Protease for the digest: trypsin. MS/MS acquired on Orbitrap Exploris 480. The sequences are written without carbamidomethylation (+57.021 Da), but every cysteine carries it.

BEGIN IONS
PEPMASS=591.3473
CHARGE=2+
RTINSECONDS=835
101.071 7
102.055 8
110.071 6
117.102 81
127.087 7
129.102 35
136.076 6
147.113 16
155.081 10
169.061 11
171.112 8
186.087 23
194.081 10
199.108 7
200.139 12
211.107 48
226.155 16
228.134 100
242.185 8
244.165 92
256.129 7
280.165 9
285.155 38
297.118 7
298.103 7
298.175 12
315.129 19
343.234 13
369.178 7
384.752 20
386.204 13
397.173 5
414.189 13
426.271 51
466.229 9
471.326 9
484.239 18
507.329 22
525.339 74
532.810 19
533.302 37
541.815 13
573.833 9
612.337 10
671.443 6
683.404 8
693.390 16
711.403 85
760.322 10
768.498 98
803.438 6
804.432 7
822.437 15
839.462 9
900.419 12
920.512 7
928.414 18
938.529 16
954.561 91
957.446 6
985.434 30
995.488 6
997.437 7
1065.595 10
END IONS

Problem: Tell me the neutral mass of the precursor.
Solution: In daltons, 1180.680, from (m/z − 1.00728) × 2.

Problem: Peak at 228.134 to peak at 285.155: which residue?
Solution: The distance between the peaks is 57.021, which fits the residue mass of glycine (G), 57.021.

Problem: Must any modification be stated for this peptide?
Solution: The answer is no.

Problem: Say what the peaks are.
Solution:
  147.113 y1
  244.165 y2
  343.234 y3
  471.326 y4
  671.443 y6
  768.498 y7
  384.752 y7 2+
  954.561 y9
  541.815 y10 2+
  228.134 b2
  285.155 b3
  839.462 b8
  938.529 b9
  129.102 y1-H2O
  226.155 y2-H2O
  1065.595 y10-NH3
  532.810 y10-H2O 2+
  533.302 y10-NH3 2+
  211.107 b2-NH3
  397.173 b4-NH3
  822.437 b8-NH3
  920.512 b9-H2O
  200.139 a2
  186.087 internal QG
  242.185 internal LK
  280.165 internal PSL-H2O
  297.118 internal QGE-H2O
  298.175 internal PSL
  315.129 internal QGE
  426.271 internal PSLK
  525.339 internal PSLKV
  101.071 immonium Q
  102.055 immonium E

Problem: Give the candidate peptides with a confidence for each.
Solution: VQGEPSLKVPK [99%]

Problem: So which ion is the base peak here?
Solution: The signal at m/z 228.134 corresponds to b2, namely the first 2 residues (VQ), charge 1+.